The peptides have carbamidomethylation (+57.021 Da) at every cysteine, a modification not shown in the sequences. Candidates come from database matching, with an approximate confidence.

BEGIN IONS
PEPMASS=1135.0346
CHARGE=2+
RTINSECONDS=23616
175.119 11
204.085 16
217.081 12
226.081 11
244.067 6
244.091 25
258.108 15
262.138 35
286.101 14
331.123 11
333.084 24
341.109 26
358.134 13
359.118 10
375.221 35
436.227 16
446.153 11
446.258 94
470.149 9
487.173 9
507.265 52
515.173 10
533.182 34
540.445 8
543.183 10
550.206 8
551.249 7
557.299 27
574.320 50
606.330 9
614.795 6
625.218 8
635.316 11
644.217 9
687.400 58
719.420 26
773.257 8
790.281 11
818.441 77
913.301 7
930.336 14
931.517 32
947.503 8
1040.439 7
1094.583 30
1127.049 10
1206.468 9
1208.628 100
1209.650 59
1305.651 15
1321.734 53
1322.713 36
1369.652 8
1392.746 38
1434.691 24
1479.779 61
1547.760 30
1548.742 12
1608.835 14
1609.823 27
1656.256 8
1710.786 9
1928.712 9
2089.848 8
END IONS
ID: SSENDQESAINYLMLQALDK, probability 99%
Modifications: none
Monoisotopic mass: 2268.0580 Da
Mass error: -1.5 ppm
Neutral mass: 2268.055 Da
Peak assignments:
217.081 → SE internal
226.081 → EN-H2O internal
244.091 → EN internal
258.108 → QE internal
262.138 → y2
286.101 → b3-H2O
331.123 → SEN internal
341.109 → END-H2O internal
358.134 → NDQ internal
359.118 → END internal
375.221 → y3
446.258 → y4
487.173 → ENDQ internal
515.173 → b5-H2O
533.182 → b5
574.320 → y5
644.217 → b6-NH3
687.400 → y6
773.257 → b7-NH3
790.281 → b7
818.441 → y7
930.336 → b9-H2O
931.517 → y8
1094.583 → y9
1208.628 → y10
1392.746 → y12
1479.779 → y13
1608.835 → y14

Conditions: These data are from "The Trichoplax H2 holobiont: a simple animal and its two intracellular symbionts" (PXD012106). Source organism: Trichoplax sp. H2. The sample: material: whole animals. Enzyme used for proteolysis: trypsin. Tandem mass spectra were obtained on Q Exactive by means of HCD fragmentation.